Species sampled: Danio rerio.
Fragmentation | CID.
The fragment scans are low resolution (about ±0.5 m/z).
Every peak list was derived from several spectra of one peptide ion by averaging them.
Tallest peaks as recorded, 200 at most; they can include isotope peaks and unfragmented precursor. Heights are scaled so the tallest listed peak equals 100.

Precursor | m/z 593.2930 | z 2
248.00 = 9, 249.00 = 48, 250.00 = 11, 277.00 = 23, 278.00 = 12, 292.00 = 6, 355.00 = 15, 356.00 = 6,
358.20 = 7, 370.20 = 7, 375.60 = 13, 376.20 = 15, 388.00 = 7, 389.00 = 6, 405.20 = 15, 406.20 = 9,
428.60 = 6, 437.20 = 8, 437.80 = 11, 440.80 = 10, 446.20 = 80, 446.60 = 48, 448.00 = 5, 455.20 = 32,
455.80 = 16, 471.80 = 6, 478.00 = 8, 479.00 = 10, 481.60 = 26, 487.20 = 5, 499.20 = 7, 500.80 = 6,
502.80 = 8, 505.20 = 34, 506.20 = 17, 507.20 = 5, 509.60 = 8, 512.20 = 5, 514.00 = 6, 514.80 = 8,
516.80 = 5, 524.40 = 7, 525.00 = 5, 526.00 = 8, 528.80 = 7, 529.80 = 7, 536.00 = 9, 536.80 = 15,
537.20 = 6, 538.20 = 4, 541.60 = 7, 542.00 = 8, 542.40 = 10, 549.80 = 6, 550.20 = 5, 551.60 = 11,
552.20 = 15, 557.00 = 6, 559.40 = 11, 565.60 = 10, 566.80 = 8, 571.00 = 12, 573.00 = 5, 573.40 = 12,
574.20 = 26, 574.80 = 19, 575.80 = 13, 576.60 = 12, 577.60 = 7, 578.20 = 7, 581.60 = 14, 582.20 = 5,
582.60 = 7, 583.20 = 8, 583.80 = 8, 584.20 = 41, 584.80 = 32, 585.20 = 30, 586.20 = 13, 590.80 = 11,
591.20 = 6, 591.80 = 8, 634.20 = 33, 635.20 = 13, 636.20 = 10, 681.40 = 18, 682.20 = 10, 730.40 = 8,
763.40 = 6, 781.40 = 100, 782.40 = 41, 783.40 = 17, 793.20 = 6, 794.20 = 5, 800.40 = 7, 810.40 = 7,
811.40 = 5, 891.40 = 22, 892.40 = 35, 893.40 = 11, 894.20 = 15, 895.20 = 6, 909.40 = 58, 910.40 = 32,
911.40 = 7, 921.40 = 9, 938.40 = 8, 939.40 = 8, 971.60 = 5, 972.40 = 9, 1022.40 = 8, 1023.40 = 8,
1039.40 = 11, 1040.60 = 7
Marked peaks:
- 248.00: y2
- 376.20: y3
- 505.20: y4
- 634.20: y5
- 781.40: y6
- 909.40: y7
- 455.20: y7++
- 536.80: y8++
- 277.00: b2
- 405.20: b3
- 552.20: b4
- 681.40: b5
- 810.40: b6
- 938.40: b7
- 1039.40: b8
- 358.20: y3-H2O
- 487.20: y4-H2O
- 763.40: y6-H2O
- 891.40: y7-H2O
- 388.00: b3-NH3
- 921.40: b7-NH3
- 1022.40: b8-NH3
- 249.00: a2
- 584.20: precursor-H2O++
- 635.20: y5 M+1
- 782.40: y6 M+1
- 910.40: y7 M+1
- 1040.60: b8 M+1
Best candidate: LYQFEEQTK, 99%
Bonds covered: 8 of 8
Residues the ladder does not order: none